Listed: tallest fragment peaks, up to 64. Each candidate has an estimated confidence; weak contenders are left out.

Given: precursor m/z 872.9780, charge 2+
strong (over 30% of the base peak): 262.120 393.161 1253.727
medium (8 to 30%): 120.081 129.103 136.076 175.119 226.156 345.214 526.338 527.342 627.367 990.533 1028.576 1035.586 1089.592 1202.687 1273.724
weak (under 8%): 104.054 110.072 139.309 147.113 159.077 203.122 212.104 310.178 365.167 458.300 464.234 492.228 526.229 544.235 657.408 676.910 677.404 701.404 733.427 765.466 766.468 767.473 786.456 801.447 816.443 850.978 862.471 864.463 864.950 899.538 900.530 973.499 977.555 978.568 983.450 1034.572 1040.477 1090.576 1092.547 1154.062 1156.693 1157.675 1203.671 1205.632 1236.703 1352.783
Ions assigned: 175.119 = y1 +R; 657.408 = y5; 786.456 = y6 +E; 899.538 = y7 +L; 1028.576 = y8 +E; 1253.727 = y10 +PK; 627.367 = y10^2; 1352.783 = y11 +V; 676.910 = y11^2; 262.120 = b2 +FN; 393.161 = b3 +M; 492.228 = b4 +V; 1236.703 = y10-NH3; 365.167 = a3; 464.234 = a4; 864.463 = prec-NH3^2; 226.156 = internal PK; 104.054 = M immonium; 120.081 = F immonium
Top hit: FNMVPKELEQQIIR [confident]
Modified residues: none
Protein match: Transcriptional regulator, TetR family (DVU_1690, Q72BE6)
Protein positions: 122-135
Organism: Nitratidesulfovibrio vulgaris
Measured neutral mass: 1743.941 Da
Residues whose order the peaks leave open: F1-N2, P5-K6, Q10-I13
Likely interfering peptide: SAEGQALVQEAGFIPTK (2+, m/z 873.46): 147.113 = y1; 159.077 = b2; 345.214 = y3; 458.300 = y4; 544.235 = b6; 733.427 = y7; 862.471 = y8; 990.533 = y9; 1089.592 = y10; 1202.687 = y11; 1273.724 = y12

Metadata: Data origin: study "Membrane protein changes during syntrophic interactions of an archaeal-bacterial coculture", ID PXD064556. The study covers Nitratidesulfovibrio vulgaris str. Hildenborough and Methanococcus maripaludis S2. Conditions of this sample: material: whole cells; medium: CCMA medium, anaerobic, 37 °C; time: stationary phase. For digestion, trypsin was used. MS/MS on Orbitrap Exploris 480, fragmentation by HCD.